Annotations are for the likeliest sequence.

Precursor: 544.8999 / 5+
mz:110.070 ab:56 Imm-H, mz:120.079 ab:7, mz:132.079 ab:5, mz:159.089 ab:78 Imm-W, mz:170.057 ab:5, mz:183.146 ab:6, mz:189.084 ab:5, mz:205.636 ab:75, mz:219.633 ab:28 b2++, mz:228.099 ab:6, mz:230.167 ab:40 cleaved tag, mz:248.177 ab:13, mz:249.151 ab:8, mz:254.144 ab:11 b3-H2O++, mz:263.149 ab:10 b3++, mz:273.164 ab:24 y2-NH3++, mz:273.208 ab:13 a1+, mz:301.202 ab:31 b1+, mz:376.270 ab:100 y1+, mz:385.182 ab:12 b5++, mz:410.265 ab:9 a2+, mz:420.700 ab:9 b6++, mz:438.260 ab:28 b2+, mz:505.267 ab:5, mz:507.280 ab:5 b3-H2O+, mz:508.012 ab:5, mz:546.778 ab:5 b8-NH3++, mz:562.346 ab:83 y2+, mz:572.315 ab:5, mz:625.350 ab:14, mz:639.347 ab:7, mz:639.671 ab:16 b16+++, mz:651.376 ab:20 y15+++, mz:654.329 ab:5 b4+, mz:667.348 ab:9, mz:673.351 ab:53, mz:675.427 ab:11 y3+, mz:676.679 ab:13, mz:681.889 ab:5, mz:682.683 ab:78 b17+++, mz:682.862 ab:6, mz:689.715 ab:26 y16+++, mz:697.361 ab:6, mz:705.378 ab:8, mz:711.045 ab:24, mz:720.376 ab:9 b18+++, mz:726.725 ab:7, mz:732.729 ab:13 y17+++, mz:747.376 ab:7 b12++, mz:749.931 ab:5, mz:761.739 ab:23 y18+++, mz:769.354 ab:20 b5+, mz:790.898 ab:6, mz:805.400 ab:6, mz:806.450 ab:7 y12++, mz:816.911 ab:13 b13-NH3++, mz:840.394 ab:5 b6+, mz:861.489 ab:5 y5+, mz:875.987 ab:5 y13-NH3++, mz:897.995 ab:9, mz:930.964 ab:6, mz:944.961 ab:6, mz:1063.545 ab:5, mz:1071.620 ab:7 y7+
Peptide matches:
- [TMT6plex]-AHSEDAIRNAAQRPLGELWK[TMT6plex] 99%
Molecular formula: C114[13C]8H196N34[15N]2O34; Theoretical neutral mass: 2719.4924 Da; Intensity explained: 70%; Bonds covered: 14 of 19; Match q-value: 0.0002; Protein's organism: Mus musculus

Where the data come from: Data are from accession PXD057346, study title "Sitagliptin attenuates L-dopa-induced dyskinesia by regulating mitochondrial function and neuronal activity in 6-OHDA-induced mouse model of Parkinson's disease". The sample under study is from Mus musculus. Sample conditions: run type: fraction series; material: striatum; mixed conditions: vehicle + L-dopa and sitagliptin + L-dopa; fraction: fraction 09. The peptides come from proteins digested with trypsin. Instrument = Orbitrap Exploris 240; fragmentation = HCD.